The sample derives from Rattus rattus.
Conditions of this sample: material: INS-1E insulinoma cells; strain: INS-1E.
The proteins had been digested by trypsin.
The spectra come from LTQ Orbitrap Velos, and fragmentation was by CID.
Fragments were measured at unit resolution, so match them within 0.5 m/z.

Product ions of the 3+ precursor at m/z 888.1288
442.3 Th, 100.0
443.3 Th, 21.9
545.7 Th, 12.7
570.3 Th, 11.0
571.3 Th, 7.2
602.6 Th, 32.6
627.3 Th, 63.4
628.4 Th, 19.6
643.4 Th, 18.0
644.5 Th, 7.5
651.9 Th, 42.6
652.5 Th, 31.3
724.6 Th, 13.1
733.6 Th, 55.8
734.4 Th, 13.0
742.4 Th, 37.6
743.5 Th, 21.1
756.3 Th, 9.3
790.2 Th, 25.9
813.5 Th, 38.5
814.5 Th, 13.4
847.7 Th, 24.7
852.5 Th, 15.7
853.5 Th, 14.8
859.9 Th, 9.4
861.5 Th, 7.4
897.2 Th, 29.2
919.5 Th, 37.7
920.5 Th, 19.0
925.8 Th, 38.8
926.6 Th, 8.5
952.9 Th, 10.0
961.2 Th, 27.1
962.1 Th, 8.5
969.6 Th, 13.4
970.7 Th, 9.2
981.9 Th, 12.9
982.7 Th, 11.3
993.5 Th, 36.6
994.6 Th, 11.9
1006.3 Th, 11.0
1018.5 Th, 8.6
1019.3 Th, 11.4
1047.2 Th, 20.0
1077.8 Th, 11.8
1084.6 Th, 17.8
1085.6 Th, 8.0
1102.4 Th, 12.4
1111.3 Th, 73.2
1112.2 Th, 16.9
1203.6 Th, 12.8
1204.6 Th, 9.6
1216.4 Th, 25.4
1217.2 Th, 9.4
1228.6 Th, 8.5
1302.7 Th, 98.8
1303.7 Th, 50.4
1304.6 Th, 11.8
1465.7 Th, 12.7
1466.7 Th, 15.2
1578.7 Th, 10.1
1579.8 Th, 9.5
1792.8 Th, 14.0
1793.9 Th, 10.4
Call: [iTRAQ8plex]-ANSSSQNPLVYLDVGADGQPLGR, 99%
PTMs: an iTRAQ 8-plex tag on the N-terminus
Precursor mass error: -0.7 ppm
Intensity explained: 75%
Bond coverage: 13 of 22
Peptide ends: one end was not made by the enzyme
Explained peaks:
442.3,y4
443.3,y4 13C
570.3,y5
602.6,b9++
627.3,y6
628.4,y6 13C
651.9,b10++
724.6,b11-H2O++
733.6,b11++
742.4,y7
743.5,y7 13C
790.2,b12++
813.5,y8
814.5,y8 13C
847.7,b13++
852.5,y9-H2O
861.5,b6-H2O
897.2,b14++
925.8,b15++
961.2,b16++
969.6,y10
970.7,y10 13C
993.5,b7
994.6,b7 13C
1018.5,b17++
1047.2,b18++
1084.6,y11
1085.6,y11 13C
1111.3,b19++
1203.6,b9
1204.6,b9 13C
1216.4,b21++
1302.7,b10
1303.7,b10 13C
1465.7,b11
1792.8,b14
1793.9,b14 13C